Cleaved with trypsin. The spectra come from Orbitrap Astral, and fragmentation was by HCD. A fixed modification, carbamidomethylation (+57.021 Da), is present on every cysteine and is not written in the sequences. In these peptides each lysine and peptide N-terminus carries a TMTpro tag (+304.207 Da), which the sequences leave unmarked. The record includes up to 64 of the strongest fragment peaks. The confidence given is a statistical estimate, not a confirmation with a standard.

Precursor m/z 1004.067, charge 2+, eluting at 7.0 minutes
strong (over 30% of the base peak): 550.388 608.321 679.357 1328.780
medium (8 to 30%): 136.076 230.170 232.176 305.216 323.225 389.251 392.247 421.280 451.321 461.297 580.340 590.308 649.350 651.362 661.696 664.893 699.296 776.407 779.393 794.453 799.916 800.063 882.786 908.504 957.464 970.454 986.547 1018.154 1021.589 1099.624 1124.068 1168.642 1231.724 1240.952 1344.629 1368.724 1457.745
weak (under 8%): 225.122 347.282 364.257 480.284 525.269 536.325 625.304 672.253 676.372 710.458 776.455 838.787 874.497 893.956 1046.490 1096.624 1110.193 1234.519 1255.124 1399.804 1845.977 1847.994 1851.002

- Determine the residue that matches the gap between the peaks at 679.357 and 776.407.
  The gap amounts to 97.050; the matching residue is proline (P) at residue mass 97.053.

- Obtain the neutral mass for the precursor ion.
  By the relation M = (m/z − 1.00728) × 2, M is 2006.119 Da.

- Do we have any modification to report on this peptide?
  No, none to report.

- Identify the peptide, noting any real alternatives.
  SSEAPPLINEDVK 99%

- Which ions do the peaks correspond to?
  451.321 -> y1 | 550.388 -> y2 | 794.453 -> y4 | 908.504 -> y5 | 1021.589 -> y6 | 1231.724 -> y8 | 1328.780 -> y9 | 664.893 -> y9++ | 1399.804 -> y10 | 392.247 -> b1 | 608.321 -> b3 | 679.357 -> b4 | 776.407 -> b5 | 986.547 -> b7 | 1099.624 -> b8 | 1457.745 -> b11 | 776.455 -> y4-H2O | 590.308 -> b3-H2O | 364.257 -> a1 | 651.362 -> a4 | 421.280 -> int(PPLI) | 305.216 -> tag ion